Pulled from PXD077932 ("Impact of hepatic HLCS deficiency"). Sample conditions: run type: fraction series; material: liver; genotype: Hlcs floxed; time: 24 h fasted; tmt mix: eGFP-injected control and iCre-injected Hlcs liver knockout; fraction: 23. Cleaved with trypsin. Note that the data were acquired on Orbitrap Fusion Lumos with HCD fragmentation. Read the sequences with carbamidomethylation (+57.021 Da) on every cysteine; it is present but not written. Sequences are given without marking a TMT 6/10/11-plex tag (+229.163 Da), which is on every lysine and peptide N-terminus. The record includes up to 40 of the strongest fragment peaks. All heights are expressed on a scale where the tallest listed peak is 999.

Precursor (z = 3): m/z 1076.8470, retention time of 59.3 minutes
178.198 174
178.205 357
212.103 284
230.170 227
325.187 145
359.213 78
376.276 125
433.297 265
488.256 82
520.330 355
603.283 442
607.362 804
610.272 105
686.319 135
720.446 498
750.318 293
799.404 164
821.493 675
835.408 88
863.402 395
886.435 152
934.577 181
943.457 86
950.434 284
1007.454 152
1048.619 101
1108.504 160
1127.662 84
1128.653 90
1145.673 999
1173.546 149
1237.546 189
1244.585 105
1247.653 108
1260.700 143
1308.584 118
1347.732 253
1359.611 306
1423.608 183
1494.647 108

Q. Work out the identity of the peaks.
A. 212.10 -> int PN, 230.17 -> tag ion, 325.19 -> int PNL, 359.21 -> b_1, 376.28 -> y_1, 433.30 -> y_2, 488.26 -> b_2, 520.33 -> y_3, 603.28 -> b_3, 607.36 -> y_4, 686.32 -> b_4-CH4SO, 720.45 -> y_5, 750.32 -> b_4, 799.40 -> b_5-CH4SO, 821.49 -> y_6, 835.41 -> a_5, 863.40 -> b_5, 886.44 -> b_6-CH4SO, 934.58 -> y_7, 943.46 -> b_7-CH4SO, 950.43 -> b_6, 1007.45 -> b_7, 1048.62 -> y_8, 1108.50 -> b_8, 1127.66 -> y_9-H2O, 1128.65 -> y_9-NH3, 1145.67 -> y_9, 1173.55 -> b_9-CH4SO, 1237.55 -> b_9, 1244.59 -> b_10-CH4SO, 1260.70 -> y_10, 1308.58 -> b_10, 1347.73 -> y_11, 1359.61 -> b_11-CH4SO, 1423.61 -> b_11, 1494.65 -> b_12

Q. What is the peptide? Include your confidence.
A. EEDM[Oxidation]LSGTEADAGCGLSDPNLTLSSGK
Estimated probability: 99%
Competing matches: none

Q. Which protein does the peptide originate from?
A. Leucine-rich repeat-containing protein 47 (Lrrc47, Q505F5), residues 514 to 540.

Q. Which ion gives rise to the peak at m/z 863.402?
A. The peak at m/z 863.402 is b_5: the first 5 residues (EEDML), charge 1+.

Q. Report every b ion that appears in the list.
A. b1, b2, b3, b4, b5, b6, b7, b8, b9, b10, b11 and b12.